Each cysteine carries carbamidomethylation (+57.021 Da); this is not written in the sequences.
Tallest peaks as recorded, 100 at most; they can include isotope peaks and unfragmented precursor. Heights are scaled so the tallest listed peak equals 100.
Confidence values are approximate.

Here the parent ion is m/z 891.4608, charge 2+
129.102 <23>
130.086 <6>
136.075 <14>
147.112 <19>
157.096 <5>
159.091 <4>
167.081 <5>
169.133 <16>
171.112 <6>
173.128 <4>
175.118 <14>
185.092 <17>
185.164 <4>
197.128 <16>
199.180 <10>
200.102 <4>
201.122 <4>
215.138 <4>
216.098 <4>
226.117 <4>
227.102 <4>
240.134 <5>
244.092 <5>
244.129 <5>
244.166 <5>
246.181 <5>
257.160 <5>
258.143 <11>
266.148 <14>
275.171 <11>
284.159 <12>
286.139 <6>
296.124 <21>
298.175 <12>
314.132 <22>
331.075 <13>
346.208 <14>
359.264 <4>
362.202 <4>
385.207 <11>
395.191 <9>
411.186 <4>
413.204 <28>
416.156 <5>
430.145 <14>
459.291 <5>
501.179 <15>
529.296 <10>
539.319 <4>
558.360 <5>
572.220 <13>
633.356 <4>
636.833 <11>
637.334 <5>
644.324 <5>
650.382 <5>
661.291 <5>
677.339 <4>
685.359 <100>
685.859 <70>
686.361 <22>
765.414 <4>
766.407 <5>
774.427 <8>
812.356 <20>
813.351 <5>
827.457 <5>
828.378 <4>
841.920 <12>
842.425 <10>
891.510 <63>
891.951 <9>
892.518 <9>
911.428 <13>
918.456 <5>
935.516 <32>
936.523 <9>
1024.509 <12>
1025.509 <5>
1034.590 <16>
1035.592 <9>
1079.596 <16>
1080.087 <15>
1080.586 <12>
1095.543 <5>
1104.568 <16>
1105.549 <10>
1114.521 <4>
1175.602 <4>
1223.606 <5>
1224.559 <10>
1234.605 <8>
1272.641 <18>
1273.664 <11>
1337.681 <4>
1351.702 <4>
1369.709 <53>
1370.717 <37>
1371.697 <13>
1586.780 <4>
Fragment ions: 147.112 [y1+ +K], 275.171 [y2+ +Q], 346.208 [y3+ +A], 459.291 [y4+ +L], 558.360 [y5+ +V], 774.427 [y7+ +TD], 1104.568 [y10+ +GCL], 1175.602 [y11+ +A], 636.833 [y12++ +P], 1369.709 [y13+ +P], 685.359 [y13++], 841.920 [y16++ +PSE], 197.128 [b2+ +VP], 284.159 [b3+ +S], 413.204 [b4+ +E], 1224.559 [b12+], 129.102 [y1-H2O+], 130.086 [y1-NH3+], 257.160 [y2-H2O+], 258.143 [y2-NH3+], 1351.702 [y13-H2O+], 266.148 [b3-H2O+], 395.191 [b4-H2O+], 169.133 [a2+], 385.207 [a4+], 157.096 [internal PS-CO], 167.081 [internal PS-H2O], 185.092 [internal PS], 200.102 [internal AQ], 215.138 [internal LT], 226.117 [internal PAG], 227.102 [internal EP], 296.124 [internal PSE-H2O], 314.132 [internal PSE], 411.186 [internal PSEP], 637.334 [y12++ isotope], 685.859 [y13++ isotope], 686.361 [y13++ 2nd isotope], 842.425 [y16++ isotope], 1370.717 [y13+ isotope]
ID: VPSEPPAGCLTDVLAQK (99%)
PTMs: only the fixed ones
Molecular formula: C77H128N20O26S
Calculated mass: 1780.9029 Da
Precursor error: +2.3 ppm
Cleavages seen: 13 of 16
From protein: Uncharacterized protein (PANT1444_LOCUS11537, A0A7S0HMM6)
Taxon: Phaeocystis antarctica
Residues whose order the peaks leave open: G8-L10, T11-D12

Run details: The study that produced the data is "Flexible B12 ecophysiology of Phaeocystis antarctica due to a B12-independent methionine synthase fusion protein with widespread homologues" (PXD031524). The material is from Phaeocystis antarctica. The proteins underwent trypsin digestion. Recorded on Q Exactive.